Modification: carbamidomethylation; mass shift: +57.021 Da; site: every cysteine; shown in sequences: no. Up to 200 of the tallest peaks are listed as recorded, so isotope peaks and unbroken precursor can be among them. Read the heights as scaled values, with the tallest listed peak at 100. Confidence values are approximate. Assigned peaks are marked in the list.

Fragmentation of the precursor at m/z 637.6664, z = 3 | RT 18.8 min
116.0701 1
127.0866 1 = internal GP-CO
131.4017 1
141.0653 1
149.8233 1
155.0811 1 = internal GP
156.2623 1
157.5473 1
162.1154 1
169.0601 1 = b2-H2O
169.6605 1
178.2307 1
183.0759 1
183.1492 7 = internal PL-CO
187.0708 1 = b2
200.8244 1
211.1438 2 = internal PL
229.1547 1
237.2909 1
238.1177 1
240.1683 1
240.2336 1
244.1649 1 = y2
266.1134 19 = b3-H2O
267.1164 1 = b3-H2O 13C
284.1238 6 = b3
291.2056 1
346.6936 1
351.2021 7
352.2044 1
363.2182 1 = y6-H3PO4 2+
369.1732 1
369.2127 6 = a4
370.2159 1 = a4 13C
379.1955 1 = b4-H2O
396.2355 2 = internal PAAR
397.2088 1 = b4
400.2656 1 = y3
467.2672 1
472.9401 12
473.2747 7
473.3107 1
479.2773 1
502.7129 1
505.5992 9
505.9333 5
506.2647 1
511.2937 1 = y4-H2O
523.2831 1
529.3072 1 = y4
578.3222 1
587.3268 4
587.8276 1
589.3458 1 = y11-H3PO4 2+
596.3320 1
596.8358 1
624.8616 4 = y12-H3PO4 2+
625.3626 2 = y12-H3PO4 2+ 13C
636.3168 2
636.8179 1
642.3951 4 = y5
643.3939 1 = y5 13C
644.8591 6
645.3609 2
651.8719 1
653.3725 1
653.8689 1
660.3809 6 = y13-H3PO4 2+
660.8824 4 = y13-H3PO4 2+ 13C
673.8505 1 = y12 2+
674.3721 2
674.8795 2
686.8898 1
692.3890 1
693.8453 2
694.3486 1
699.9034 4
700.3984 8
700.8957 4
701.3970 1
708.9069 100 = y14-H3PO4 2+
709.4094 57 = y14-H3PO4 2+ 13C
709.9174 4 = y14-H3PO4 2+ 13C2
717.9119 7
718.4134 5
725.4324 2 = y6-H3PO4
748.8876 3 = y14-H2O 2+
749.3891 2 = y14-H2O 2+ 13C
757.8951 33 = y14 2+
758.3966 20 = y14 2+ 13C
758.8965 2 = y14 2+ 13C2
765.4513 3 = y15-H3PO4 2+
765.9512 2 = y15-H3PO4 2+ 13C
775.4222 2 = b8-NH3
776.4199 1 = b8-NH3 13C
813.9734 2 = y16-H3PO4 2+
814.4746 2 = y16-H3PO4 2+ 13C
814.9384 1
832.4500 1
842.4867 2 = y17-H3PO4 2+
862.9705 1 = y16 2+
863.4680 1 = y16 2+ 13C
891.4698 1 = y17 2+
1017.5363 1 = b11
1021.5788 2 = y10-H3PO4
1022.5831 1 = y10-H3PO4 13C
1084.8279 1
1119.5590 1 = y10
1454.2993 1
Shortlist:
1) EGPLPAARPAGAT(ph)LERPK (98%)
Mods: phosphorylation on T13
Calculated mass: 1909.9775 Da
Precursor mass error: -0.1 ppm
Matched intensity: 74%
Protein: Receptor tyrosine-protein kinase erbB-2 (ERBB2, P04626)
Organism: Homo sapiens

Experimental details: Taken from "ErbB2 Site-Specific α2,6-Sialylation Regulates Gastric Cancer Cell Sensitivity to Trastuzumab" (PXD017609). The sample was taken from Homo sapiens. Sample conditions: material: ErbB2 immunoprecipitate, gel band. Digestion of the proteins employed trypsin. The fragmentation method was HCD, and the measurements were made on Orbitrap Fusion.